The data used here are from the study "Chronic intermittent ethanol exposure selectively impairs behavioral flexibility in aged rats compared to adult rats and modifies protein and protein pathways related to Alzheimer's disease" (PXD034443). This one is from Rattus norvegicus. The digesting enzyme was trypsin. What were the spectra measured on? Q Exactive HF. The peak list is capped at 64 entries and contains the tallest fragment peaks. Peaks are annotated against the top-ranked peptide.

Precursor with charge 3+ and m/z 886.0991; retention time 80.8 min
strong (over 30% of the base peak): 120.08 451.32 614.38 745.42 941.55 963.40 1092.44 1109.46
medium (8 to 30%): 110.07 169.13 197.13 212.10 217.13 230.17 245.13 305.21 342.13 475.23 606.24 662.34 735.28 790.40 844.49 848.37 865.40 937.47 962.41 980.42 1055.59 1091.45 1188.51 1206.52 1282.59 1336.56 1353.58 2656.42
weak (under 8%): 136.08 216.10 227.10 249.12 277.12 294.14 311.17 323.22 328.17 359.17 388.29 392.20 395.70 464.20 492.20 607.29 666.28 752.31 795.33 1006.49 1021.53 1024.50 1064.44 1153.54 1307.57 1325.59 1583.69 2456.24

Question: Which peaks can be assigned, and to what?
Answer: y1 +K(tmtpro) 451.32, y2 +Y 614.38, y3 +M 745.42, y4 +V 844.49, y5 +P 941.55, y6 +N 1055.59, b6 752.31, b7 +L 865.40, b8 +D 980.42, b9 +E 1109.46, b10 +P 1206.52, b11 +F 1353.58, b4-17 492.20, b5-17 606.24, b6-17 735.28, b7-17 848.37, b8-18 962.41, b8-17 963.40, b9-18 1091.45, b9-17 1092.44, b10-18 1188.51, b11-17 1336.56, b13-18 1583.69, a11 1325.59, int(PV-28) 169.13, int(PV) 197.13, int(NP) 212.10, int(TN) 216.10, int(PF-28) 217.13, int(EP) 227.10, int(PF) 245.13, int(FT) 249.12, int(NPV) 311.17, int(PVM) 328.17, int(DEP) 342.13, int(PFF) 392.20, int(PFFTN) 607.29, immonium H 110.07, immonium F 120.08, immonium Y 136.08, intact tag 305.21

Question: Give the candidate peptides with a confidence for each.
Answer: QWGHNELDEPFFTNPVMYK(tmtpro) [very strong, 99%]